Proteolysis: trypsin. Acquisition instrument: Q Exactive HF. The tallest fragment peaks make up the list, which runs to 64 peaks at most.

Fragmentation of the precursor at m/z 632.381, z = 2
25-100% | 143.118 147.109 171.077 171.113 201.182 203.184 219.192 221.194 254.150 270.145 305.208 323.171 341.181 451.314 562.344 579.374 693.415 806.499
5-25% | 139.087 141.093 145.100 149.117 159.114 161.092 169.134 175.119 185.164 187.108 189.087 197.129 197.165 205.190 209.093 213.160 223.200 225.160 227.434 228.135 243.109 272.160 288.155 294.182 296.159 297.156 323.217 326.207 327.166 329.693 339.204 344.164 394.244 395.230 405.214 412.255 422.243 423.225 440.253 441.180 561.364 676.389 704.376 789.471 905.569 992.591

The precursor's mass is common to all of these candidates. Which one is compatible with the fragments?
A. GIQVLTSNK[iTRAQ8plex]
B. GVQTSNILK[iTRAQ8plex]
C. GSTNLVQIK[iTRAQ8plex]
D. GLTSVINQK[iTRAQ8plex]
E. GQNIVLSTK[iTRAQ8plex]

D fits best.

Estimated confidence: 0.99
Ion assignments: a2 143.118, b2 171.113, y1 451.314, y3 693.415, b4-H2O 341.181, y4 806.499, internal TS-H2O 171.077, internal TSV-H2O 270.145, b3-H2O 254.150, y2 579.374, y2-NH3 562.344, b3 272.160, b5-H2O 440.253, internal TS 189.087, y2-H2O 561.364, y3-NH3 676.389, y4-NH3 789.471, internal SV 187.108, internal IN 228.135, internal TS-CO 161.092, internal VI-CO 185.164, internal NQ 243.109, internal TSV 288.155, y6 992.591, y5 905.569, internal VI 213.160